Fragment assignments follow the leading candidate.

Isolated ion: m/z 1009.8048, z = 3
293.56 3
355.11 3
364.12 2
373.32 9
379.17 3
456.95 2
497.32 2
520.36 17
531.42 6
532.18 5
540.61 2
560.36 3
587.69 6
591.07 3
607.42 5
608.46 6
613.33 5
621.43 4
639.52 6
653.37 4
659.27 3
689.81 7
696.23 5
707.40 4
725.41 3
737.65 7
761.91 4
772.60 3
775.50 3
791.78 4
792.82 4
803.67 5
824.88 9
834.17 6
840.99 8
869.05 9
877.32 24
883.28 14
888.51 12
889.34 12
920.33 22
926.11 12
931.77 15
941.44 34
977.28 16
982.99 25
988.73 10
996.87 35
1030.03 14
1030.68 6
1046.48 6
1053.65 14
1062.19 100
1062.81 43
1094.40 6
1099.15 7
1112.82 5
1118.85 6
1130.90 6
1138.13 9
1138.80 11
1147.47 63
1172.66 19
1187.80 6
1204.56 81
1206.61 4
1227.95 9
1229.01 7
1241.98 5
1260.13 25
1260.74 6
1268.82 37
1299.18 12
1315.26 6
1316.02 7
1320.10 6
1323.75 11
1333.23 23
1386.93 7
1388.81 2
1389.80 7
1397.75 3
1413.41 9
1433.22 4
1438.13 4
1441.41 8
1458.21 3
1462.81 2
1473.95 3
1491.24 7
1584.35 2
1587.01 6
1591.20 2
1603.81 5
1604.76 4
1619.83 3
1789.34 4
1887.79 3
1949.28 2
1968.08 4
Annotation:
mz,ion
373.32,y3
520.36,y4
531.42,y9(2+)
639.52,y11(2+)
869.05,y15(2+)
941.44,y17(2+)
1062.19,y19(2+)
1118.85,y20(2+)
1268.82,y23(2+)
364.12,b3
621.43,b5
1204.56,b11
1441.41,b26(2+)
1172.66,y10-18
1138.13,y21-18(2+)
1323.75,y24-18(2+)
888.51,b8-17
877.32,a8
824.88,y14-17(2+) or y14-18(2+)
931.77,y25(3+) or y17-18(2+)
1147.47,b10 or y21(2+)
Assignment: YAEQENGINQGSAQM(+15.99)LSENGELKFPEK (confidence 0.99)
Modifications: oxidation on M15; Intensity explained: 45%; Bonds covered: 13 of 26; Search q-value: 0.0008; Precursor neutral mass: 3026.393 Da; Order not fixed by the main ion series: Y1-E3, N6-G7, N9-Q10, A13-L16, S17-E18, N19-K23, P25-E26

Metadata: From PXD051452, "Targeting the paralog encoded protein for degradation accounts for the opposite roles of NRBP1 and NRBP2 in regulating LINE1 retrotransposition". Source species: Homo sapiens. Recorded for this sample: strain: MCF-7; material: cells; extract: immunoprecipitate, in-gel trypsin digest. Cleaved with trypsin. Fragments were measured at unit resolution, so match them within 0.5 m/z.